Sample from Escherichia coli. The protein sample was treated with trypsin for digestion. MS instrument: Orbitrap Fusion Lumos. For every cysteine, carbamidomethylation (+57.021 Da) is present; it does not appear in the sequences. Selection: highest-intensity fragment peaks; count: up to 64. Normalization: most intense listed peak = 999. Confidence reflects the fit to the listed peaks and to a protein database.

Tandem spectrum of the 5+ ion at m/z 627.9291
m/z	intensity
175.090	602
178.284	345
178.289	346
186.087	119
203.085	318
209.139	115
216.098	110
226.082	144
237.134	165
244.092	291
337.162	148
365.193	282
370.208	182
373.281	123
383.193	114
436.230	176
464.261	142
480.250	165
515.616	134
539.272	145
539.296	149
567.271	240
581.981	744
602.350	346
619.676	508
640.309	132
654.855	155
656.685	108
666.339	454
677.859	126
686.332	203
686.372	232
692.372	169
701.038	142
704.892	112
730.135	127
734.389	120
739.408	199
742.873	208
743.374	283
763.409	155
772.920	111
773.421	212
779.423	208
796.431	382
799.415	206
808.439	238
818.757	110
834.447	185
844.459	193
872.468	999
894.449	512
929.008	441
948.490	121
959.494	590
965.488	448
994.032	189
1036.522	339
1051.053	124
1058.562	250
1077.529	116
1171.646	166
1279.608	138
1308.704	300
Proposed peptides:
1. AMVQHVIDAANELGAAHVHLVYGHGGDLLK (confidence 0.99)
Mods: none
Calculated mass: 3134.6084 Da
Share of listed intensity explained: 72%
Backbone bonds with an ion: 19 of 29
From protein: Bifunctional protein GlmU (glmU, P0ACC8)
Location: 34-63
Neutral mass: 3134.609 Da
What each peak is:
y(17)^2+ 872.47
y(17)^3+ 581.98
a(2) 175.09
y(9) 959.49
b(8) 894.45
y(18)^3+ 619.68
b(6) 666.34
b(9) 965.49
y(18)^2+ 929.01
y(8) 796.43
y(6) 602.35
b(10) 1036.52
b(2) 203.09
y(12) 1308.70
NE internal 244.09
VQH internal 365.19
y(10) 1058.56
b(5) 567.27
y(15)^2+ 808.44
b(7) 779.42
y(7) 739.41
y(7)^2+ 370.21
y(11) 1171.65
y(9)^2+ 480.25
HV internal 237.13
y(12)^2+ 654.86
y(15)^3+ 539.30
GAAH internal 337.16
a(5) 539.27
NE-18 internal 226.08
VQHV internal 464.26
b(12) 1279.61
y(14)^3+ 515.62
b(12)^2+ 640.31
y(3) 373.28
AN internal 186.09
HV-28 internal 209.14
y(14)^2+ 772.92
NE-28 internal 216.10